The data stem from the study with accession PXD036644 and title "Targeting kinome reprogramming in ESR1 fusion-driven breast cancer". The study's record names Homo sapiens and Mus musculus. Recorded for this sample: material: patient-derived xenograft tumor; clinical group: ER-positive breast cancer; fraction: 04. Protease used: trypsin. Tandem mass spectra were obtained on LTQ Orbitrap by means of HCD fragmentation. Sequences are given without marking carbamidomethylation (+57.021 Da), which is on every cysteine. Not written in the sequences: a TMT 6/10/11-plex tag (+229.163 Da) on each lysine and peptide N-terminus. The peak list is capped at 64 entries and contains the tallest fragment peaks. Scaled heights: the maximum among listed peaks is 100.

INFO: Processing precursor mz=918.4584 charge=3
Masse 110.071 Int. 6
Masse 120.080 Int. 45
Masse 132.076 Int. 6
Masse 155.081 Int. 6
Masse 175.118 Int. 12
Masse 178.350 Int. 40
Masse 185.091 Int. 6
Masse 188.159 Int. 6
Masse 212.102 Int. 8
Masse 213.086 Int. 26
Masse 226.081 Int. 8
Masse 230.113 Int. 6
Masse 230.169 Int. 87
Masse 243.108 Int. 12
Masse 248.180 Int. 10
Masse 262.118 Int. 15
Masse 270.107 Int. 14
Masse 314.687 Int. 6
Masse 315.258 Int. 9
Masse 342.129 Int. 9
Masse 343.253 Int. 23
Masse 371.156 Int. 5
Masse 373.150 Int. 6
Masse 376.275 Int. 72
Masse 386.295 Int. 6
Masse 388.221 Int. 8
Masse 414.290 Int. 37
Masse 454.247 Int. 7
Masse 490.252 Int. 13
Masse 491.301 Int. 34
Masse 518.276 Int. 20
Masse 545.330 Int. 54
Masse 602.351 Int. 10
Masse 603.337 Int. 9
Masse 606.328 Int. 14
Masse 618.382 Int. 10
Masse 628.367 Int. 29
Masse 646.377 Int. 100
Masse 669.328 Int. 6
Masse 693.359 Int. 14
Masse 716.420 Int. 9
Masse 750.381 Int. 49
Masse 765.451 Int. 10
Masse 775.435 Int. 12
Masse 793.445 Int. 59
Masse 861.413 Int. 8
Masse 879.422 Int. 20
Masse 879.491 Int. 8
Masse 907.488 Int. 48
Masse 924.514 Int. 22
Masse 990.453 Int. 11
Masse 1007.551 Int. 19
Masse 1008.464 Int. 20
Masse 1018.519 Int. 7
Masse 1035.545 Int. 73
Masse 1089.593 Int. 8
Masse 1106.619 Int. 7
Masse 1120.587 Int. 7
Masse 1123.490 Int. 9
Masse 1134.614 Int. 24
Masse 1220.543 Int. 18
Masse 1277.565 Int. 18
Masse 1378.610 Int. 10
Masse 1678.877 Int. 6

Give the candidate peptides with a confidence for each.
LAMTFNQVIQTGPDEEGSDDK (prob. 0.99)

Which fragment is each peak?
120.080 -> Imm-F | 155.081 -> internal-GP | 185.091 -> internal-PD-CO | 212.102 -> internal-QT-H2O | 213.086 -> internal-PD | 230.113 -> internal-QT | 230.169 -> cleaved tag | 243.108 -> internal-NQ | 262.118 -> internal-FN | 270.107 -> internal-GPD | 315.258 -> a1 | 342.129 -> internal-PDE | 343.253 -> b1 | 371.156 -> internal-TGPD | 376.275 -> y1 | 386.295 -> a2 | 414.290 -> b2 | 491.301 -> y2 | 545.330 -> b3 | 606.328 -> y3 | 618.382 -> a4 | 628.367 -> b4-H2O | 646.377 -> b4 | 693.359 -> y4 | 750.381 -> y5 | 765.451 -> a5 | 775.435 -> b5-H2O | 793.445 -> b5 | 861.413 -> y6-H2O | 879.422 -> y6 | 879.491 -> a6 | 907.488 -> b6 | 990.453 -> y7-H2O | 1007.551 -> a7 | 1008.464 -> y7 | 1018.519 -> b7-NH3 | 1035.545 -> b7 | 1106.619 -> a8 | 1123.490 -> y8 | 1134.614 -> b8 | 1220.543 -> y9 | 1277.565 -> y10 | 1378.610 -> y11

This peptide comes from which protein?
Importin-7 (IPO7, O95373, Homo sapiens), residues 584 to 604; number of other genes with the same peptide: 1.

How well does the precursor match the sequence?
Theoretical m/z = 918.4616, thus error = -3.5 ppm.